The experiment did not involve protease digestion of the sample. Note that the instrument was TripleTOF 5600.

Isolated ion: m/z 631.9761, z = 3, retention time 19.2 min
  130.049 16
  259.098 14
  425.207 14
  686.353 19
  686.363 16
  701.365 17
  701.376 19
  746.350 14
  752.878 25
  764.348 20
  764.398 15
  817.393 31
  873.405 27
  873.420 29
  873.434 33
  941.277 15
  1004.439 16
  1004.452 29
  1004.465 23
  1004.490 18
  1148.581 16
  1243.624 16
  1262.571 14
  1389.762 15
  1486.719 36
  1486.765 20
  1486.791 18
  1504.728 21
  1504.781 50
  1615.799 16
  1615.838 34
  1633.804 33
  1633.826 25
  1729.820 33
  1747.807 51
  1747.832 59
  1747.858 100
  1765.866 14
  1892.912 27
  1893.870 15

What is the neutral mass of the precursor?
1892.906 Da, found by subtracting 1.00728 from the m/z and multiplying the difference by 3.

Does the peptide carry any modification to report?
The answer is no.

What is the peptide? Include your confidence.
ESLYRDIRDIQDENQ
P(correct): 98%

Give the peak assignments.
130.05 → y1-NH3
686.35 → b11-H2O^2
701.37 → y11^2
746.35 → y6
752.88 → b12^2
764.35 → b6
817.39 → b13^2
1148.58 → b9
1243.62 → b10-H2O
1389.76 → b11
1486.72 → b12-H2O
1504.73 → b12
1615.80 → b13-H2O
1633.80 → b13
1729.82 → b14-H2O
1747.83 → b14

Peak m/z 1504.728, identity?
The identity of the m/z 1504.728 peak is b12: the first 12 residues (ESLYRDIRDIQD), charge 1+.